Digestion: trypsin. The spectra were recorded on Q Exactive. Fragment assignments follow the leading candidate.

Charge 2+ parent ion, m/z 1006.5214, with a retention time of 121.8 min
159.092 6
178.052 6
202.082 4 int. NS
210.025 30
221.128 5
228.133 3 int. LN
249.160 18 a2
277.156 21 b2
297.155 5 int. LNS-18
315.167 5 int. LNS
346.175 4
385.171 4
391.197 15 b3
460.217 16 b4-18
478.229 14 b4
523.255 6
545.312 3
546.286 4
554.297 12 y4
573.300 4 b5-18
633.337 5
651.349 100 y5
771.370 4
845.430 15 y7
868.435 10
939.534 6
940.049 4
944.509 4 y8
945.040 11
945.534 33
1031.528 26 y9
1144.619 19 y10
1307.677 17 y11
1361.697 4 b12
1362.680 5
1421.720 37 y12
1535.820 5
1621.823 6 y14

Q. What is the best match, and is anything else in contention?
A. YLNSINYLSVGHPPFYK 99%

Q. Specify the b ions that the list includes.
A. b2, b3, b4 and b12.

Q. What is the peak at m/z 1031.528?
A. Identity of m/z 1031.528: y9 - the last 9 residues (SVGHPPFYK), charge 1+.

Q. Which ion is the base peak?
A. Ion y5 is the peak at m/z 651.349: the last 5 residues (PPFYK), charge 1+.